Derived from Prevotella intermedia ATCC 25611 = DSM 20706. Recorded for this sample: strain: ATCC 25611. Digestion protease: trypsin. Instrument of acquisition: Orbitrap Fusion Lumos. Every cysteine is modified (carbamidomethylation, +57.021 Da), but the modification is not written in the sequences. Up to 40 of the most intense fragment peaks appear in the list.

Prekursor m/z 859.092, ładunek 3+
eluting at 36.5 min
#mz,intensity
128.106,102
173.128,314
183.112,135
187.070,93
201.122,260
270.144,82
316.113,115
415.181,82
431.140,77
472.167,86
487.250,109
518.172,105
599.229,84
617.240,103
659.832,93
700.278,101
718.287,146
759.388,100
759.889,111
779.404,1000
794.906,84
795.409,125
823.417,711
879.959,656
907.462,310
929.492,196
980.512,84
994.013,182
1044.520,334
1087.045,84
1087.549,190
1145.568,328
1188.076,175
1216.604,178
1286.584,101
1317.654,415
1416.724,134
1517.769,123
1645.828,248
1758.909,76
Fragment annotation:
y7+ 779.40
y8+ +Q 907.46
y9+ +H 1044.52
y10+ +T 1145.57
y11+ +A 1216.60
y12+ +T 1317.65
y13+ +V 1416.72
y14+ +T 1517.77
y14++ 759.39
y15++ +A 794.91
y16+ +G 1645.83
y16++ 823.42
y17+ +I 1758.91
y17++ 879.96
y18++ +V 929.49
y19++ +E 994.01
y21++ +GE 1087.05
y23++ +SD 1188.08
b2+ +VT 201.12
b7+ 718.29
b2-H2O+ 183.11
b3-H2O+ 270.14
b7-H2O+ 700.28
a2+ 173.13
int. GE 187.07
int. GEE 316.11
int. GEEV 415.18
int. DGEE 431.14
y14++ iso1 759.89
y15++ iso1 795.41
y21++ iso1 1087.55
Interpretation: VTSDGEEVIGATVTATHQPSGTVYR, 0.99
Elemental formula: C109H175N31O41; Calculated mass: 2574.2562 Da; Share of listed intensity explained: 89%; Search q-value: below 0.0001; Precursor neutral mass: 2574.254 Da; Order taken from the database: V1-T2, S3-D4, G5-E6, P19-R25